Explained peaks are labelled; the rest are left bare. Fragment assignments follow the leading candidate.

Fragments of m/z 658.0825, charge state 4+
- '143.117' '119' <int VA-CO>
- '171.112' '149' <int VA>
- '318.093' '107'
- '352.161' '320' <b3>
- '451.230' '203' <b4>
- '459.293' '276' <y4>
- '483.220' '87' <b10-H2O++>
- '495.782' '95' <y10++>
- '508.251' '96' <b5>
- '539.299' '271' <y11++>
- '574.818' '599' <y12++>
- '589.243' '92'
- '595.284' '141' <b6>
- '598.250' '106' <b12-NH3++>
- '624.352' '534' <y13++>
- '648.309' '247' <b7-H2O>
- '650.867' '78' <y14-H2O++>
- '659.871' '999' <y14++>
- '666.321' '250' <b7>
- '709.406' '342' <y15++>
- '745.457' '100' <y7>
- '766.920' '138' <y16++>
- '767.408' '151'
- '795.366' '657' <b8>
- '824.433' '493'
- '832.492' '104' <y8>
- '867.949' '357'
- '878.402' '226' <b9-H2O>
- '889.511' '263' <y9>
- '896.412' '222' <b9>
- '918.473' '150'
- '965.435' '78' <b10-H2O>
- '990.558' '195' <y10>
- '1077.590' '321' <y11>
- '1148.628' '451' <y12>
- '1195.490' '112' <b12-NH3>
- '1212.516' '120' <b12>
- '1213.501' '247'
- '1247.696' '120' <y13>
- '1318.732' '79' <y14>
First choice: DVHVGSAETSNDVAVASTGSGTKPSKK [99%]
PTMs: none
Bond coverage: 18 of 26
Organism: Toxoplasma gondii
Neutral mass: 2628.301 Da
Order not fixed by the main ion series: D1-H3, S10-N11, G21-K23, P24-K27

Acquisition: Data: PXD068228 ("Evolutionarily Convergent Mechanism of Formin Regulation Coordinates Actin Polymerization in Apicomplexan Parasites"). Origin (species): Toxoplasma gondii ME49. Sample details: strain: ME49; extract: in-gel tryptic digest. The proteins were cleaved with trypsin. The measurements were made on Orbitrap Eclipse.